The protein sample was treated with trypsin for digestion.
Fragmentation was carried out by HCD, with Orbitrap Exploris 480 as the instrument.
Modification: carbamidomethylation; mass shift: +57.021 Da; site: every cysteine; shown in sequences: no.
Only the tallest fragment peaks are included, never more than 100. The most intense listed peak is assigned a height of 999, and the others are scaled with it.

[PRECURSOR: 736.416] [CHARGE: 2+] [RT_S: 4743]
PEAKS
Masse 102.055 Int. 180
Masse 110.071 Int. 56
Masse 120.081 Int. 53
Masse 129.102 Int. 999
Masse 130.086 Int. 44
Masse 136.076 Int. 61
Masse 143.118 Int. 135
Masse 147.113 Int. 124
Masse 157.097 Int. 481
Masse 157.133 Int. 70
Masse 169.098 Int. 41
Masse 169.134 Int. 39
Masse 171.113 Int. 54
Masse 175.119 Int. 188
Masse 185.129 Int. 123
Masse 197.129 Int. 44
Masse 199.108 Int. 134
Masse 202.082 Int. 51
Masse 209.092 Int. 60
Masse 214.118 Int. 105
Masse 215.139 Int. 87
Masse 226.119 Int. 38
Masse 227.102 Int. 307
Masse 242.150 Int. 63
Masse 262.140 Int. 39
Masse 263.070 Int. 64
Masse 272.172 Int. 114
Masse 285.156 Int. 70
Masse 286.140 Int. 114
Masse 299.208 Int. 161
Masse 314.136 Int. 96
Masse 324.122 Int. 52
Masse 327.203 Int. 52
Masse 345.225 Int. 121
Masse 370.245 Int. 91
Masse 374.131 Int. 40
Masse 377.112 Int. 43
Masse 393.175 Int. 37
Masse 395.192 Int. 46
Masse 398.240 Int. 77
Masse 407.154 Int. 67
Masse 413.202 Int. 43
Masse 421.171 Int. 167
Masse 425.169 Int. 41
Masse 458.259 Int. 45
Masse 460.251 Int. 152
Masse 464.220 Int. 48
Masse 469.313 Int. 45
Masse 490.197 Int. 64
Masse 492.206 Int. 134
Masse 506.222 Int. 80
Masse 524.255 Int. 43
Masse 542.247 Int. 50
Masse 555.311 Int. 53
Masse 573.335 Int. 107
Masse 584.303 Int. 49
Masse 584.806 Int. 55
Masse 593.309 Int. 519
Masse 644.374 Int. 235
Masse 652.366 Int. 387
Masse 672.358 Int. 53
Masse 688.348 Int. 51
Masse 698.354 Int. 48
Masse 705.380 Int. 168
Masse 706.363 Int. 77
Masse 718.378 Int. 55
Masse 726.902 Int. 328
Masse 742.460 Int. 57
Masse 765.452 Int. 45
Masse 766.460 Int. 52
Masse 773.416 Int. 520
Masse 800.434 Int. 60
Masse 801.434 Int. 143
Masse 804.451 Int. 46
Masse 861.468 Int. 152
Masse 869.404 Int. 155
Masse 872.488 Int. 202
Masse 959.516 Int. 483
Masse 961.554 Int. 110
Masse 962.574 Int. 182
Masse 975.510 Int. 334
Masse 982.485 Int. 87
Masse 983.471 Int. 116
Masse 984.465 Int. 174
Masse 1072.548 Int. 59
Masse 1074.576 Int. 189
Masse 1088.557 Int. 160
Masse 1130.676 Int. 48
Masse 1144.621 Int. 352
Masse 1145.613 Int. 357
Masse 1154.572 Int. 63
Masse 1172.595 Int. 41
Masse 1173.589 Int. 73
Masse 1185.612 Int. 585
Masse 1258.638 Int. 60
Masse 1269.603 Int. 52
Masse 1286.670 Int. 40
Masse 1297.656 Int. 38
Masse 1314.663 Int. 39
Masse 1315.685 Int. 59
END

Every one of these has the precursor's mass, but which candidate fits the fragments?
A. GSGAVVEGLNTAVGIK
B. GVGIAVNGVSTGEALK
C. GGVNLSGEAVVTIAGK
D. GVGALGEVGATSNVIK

It is B, GVGIAVNGVSTGEALK.

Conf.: high
Interpreted peaks: a2 at 129.102 | b2 at 157.097 | y12 at 1145.613 | y10 at 975.510 | y11 at 1074.576 | immonium E at 102.055 | y7 at 705.380 | a4 at 299.208 | y9 at 861.468 | y1 at 147.113 | b3 at 214.118 | a5 at 370.245 | b5 at 398.240 | int AVN at 285.156 | int GIA at 242.150 | b4 at 327.203 | y7-NH3 at 688.348 | y8 at 804.451 | y1-NH3 at 130.086